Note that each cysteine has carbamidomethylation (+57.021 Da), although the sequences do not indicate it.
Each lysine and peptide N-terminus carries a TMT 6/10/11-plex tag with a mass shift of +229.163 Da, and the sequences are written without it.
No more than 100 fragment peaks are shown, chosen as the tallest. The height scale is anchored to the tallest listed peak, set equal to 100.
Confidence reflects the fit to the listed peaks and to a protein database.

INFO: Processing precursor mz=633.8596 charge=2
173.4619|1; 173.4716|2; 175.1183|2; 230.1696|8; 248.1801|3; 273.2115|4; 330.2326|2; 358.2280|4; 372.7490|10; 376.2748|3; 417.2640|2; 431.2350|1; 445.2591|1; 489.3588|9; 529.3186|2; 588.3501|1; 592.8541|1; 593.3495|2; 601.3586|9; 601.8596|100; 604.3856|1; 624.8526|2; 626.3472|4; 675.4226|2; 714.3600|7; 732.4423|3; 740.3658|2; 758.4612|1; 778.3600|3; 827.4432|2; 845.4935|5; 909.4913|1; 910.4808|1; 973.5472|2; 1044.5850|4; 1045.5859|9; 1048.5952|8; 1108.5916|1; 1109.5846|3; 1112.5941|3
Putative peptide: QSM(+15.99)ADLK
Match confidence: 0.90
Competing matches: nothing close
Mods: oxidation on M3; Molecular formula: C48[13C]8H97N11[15N]2O17S; Error: -0.7 ppm; Share of listed intensity explained: 67%; Bond coverage: 6 of 6; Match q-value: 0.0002; Protein match: Guanine nucleotide-binding protein subunit gamma (CTHT_0069370, G0SHB0); Protein's organism: Chaetomium thermophilum; Neutral mass: 1265.705 Da; Residues whose order the peaks leave open: none
Assignments: 601.86 prec-CH4SO^2, 489.36 y2, 230.17 whole tag, 714.36 b5-CH4SO, 845.49 y6-CH4SO, 358.23 b1, 778.36 b5, 376.27 y1, 827.44 b6-CH4SO, 417.26 a2, 675.42 y4, 330.23 a1, 624.85 prec-H2O^2, 758.46 y5-CH4SO, 604.39 y3, 909.49 y6, 445.26 b2

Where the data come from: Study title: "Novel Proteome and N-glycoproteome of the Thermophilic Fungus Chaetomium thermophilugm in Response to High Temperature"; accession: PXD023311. The sample was obtained from Thermochaetoides thermophila. Recorded for this sample: strain: CGMCC 3.17990; material: mycelium; medium: CCM medium; time: 3 days growth; temperature: 30, 50 and 55 °C mixed in one TMT set; fraction: 3. Digestion of the proteins employed trypsin. Data were collected with HCD fragmentation on Q Exactive Plus.